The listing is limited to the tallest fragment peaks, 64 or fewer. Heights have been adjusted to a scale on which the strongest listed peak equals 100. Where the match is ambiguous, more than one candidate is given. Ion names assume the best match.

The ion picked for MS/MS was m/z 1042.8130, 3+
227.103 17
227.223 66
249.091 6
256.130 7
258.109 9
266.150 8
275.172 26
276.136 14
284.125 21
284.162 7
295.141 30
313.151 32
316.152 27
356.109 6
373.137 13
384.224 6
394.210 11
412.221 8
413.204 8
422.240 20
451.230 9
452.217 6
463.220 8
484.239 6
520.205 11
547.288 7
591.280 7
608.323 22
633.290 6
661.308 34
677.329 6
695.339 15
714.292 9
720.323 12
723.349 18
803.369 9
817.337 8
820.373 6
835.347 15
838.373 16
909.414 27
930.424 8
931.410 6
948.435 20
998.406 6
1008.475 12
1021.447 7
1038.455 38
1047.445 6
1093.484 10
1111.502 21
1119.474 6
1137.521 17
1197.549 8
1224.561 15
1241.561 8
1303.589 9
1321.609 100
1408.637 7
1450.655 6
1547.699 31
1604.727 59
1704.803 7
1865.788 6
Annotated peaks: 275.172 = y3 +AGK; 422.240 = y4 +F; 608.323 = y5 +W; 723.349 = y6 +D; 838.373 = y7 +D; 909.414 = y8 +A; 1038.455 = y9 +E; 1137.521 = y10 +V; 1224.561 = y11 +S; 1321.609 = y12 +P; 661.308 = y12^2+; 1450.655 = y13 +E; 1547.699 = y14 +P; 1604.727 = y15 +G; 1008.475 = y19^2+; 316.152 = b3 +SDL; 463.220 = b4 +F; 591.280 = b5 +Q; 720.323 = b6 +E; 835.347 = b7 +D; 948.435 = b8 +L; 1111.502 = b9 +Y; 820.373 = y7-H2O; 1303.589 = y12-H2O; 817.337 = b7-H2O; 930.424 = b8-H2O; 931.410 = b8-NH3; 1093.484 = b9-H2O; 227.103 = int. PE; 258.109 = int. QE; 266.150 = int. PSV-H2O; 276.136 = int. FQ; 284.125 = int. GPE; 284.162 = int. PSV; 295.141 = int. PNT-H2O; 313.151 = int. PNT; 373.137 = int. QED; 412.221 = int. PNTV; 413.204 = int. EPSV; 484.239 = int. PSVEA; 520.205 = int. FQED
Putative IDs:
* SDLFQEDLYPNTVGPEPSVEADDWFAGK | confident
Modified residues: none; Bond coverage: 20 of 27; Taxon: Danio rerio; Order not shown by the fragments: S1-L3, P10-V13, A26-K28

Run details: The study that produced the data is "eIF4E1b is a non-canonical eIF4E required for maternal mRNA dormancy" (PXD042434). The sample originates from Danio rerio. For digestion, trypsin was used. Peptide fragmentation: HCD.